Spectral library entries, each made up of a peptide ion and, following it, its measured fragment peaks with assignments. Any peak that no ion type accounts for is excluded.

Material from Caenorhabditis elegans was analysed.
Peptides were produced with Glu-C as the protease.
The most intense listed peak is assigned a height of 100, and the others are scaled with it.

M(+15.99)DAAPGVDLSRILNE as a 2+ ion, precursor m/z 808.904
m/z=306.113, I=2 = a3
m/z=488.267, I=1 = y4
m/z=606.835, I=3 = y11^2+
m/z=644.375, I=1 = y5
m/z=658.287, I=3 = b7
m/z=678.348, I=3 = b13^2+
m/z=731.405, I=2 = y6
m/z=800.381, I=2 = p-NH3^2+
m/z=800.881, I=3 = p-NH3^2+ M+1
m/z=1212.648, I=15 = y11
m/z=1469.740, I=11 = b14
m/z=1616.798, I=100 = p
ID confidence: 99%

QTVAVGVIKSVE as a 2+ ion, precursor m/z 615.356
m/z=499.278, I=7 = b5
m/z=539.275, I=2 = b6-NH3
m/z=556.309, I=2 = b6
m/z=575.335, I=15 = y5
m/z=655.374, I=5 = b7
m/z=674.405, I=4 = y6
m/z=731.428, I=54 = y7
m/z=750.448, I=3 = b8-H2O
m/z=830.502, I=22 = y8
m/z=896.566, I=2 = b9
m/z=901.539, I=24 = y9
m/z=966.561, I=4 = b10-NH3
m/z=983.599, I=4 = b10
m/z=1000.606, I=11 = y10
m/z=1064.655, I=11 = b11-H2O
m/z=1065.640, I=2 = b11-NH3
m/z=1082.667, I=9 = b11
m/z=1229.704, I=100 = p
ID confidence: 99%